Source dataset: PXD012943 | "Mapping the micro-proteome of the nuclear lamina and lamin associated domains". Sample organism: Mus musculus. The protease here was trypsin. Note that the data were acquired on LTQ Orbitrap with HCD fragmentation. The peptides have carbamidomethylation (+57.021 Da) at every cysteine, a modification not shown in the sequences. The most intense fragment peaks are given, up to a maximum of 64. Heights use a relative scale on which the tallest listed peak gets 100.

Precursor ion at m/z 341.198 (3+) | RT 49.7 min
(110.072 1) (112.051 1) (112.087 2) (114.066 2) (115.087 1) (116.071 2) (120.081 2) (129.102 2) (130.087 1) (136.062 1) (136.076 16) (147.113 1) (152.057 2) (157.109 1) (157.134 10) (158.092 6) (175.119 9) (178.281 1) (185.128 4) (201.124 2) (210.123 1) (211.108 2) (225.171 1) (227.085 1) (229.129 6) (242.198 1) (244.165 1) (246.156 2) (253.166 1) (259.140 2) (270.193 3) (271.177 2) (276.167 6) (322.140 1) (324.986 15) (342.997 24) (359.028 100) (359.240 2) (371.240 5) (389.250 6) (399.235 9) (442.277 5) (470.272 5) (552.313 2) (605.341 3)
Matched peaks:
175.119 → y1 +R
276.167 → y2 +T
389.250 → y3 +L
552.313 → y4 +Y
270.193 → b2 +RL
399.235 → b3 +E
470.272 → b4 +A
157.109 → y1-18
158.092 → y1-17
259.140 → y2-17
605.341 → y5-18
253.166 → b2-17
242.198 → a2
371.240 → a3
442.277 → a4
112.087 → imm R-17
136.076 → imm Y
Leading candidate: RLEAYLTR, probability 99%
PTMs: none
Formula: C45H76N14O13
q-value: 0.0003
Protein match: Nestin (Nes, Q6P5H2)
Organism: Mus musculus